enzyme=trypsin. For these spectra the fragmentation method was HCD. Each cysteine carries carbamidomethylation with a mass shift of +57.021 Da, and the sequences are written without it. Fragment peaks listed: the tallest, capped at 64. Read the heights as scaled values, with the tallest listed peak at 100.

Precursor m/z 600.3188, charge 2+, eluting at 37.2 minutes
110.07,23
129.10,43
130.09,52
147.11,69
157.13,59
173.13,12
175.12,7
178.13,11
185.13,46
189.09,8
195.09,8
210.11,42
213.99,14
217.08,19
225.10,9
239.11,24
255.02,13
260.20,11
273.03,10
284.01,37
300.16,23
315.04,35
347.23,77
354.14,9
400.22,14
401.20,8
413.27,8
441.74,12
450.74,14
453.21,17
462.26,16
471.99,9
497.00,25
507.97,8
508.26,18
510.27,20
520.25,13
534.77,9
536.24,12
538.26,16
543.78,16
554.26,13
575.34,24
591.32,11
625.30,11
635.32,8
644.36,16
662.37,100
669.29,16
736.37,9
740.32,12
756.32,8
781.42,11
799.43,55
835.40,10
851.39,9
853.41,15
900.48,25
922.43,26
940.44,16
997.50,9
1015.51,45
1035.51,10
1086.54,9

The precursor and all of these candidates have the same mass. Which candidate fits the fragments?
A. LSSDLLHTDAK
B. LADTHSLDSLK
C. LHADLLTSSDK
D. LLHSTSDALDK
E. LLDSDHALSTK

Option B. b and y ions matched: 3 for A, 21 for B, 3 for C, 3 for D and 3 for E.

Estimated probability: 99%
Assignments: imm. H (110.07), y1-H2O+ (129.10), y1-NH3+ (130.09), y1+ (147.11), a2+ (157.13), b2+ (185.13), internal-DT-CO (189.09), internal-DT (217.08), internal-HS (225.10), internal-TH (239.11), y2+ (260.20), b3+ (300.16), y3+ (347.23), internal-DTH (354.14), y7++ (400.22), b4+ (401.20), y8-H2O++ (441.74), y8++ (450.74), internal-HSLD (453.21), y4+ (462.26), y9++ (508.26), a5+ (510.27), b5-H2O+ (520.25), y10-H2O++ (534.77), b5+ (538.26), y10++ (543.78), y5+ (575.34), p-H2O++ (591.32), b6+ (625.30), y6-H2O+ (644.36), y6+ (662.37), y7-H2O+ (781.42), y7+ (799.43), b8-H2O+ (835.40), b8+ (853.41), y8+ (900.48), b9-H2O+ (922.43), b9+ (940.44), y9-H2O+ (997.50), y9+ (1015.51), b10-H2O+ (1035.51), y10+ (1086.54)